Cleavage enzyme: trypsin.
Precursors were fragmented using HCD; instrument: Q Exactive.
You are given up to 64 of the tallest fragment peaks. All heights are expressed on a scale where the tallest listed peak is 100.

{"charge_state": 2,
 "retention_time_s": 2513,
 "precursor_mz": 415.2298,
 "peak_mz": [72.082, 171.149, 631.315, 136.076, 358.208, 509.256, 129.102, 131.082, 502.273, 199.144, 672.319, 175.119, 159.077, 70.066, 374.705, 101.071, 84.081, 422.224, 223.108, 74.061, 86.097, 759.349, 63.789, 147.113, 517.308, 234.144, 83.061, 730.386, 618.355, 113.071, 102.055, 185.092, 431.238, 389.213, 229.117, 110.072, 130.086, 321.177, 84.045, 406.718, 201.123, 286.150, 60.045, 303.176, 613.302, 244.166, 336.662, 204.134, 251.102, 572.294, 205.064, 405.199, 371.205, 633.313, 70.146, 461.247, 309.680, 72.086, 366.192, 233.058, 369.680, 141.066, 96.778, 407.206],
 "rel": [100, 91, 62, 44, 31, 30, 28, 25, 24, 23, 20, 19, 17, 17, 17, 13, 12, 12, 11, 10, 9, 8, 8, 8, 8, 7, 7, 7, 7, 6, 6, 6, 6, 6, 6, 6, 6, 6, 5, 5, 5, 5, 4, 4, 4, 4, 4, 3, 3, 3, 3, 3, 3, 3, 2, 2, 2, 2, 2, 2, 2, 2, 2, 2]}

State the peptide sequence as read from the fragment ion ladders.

The uncharged mass of the precursor at m/z 415.2298 (2+) is 828.445 Da.

Start at 19.018 (water plus a proton) and follow the y series from the C-terminus:
y1 175.119: +156.101 = R
y2 303.176: +128.057 = Q
y3 431.238: +128.062 = Q
y4 502.273: +71.035 = A
y5 631.315: +129.042 = E
y6 730.386: +99.071 = V
Taking the last y ion from MH+ leaves 99.07 = V

Match = VVEAQQR, mass (calc.) = 828.445 Da.

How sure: 99%
Marked peaks: 72.082 -> Imm-V, 171.149 -> a2, 631.315 -> y5, 502.273 -> y4, 199.144 -> b2, 175.119 -> y1, 101.071 -> Imm-Q, 730.386 -> y6, 102.055 -> Imm-E, 431.238 -> y3, 229.117 -> internal-VE, 84.045 -> Imm-E-H2O, 406.718 -> precursor-NH3++, 201.123 -> internal-VE-CO, 286.150 -> y2-NH3, 303.176 -> y2, 613.302 -> y5-H2O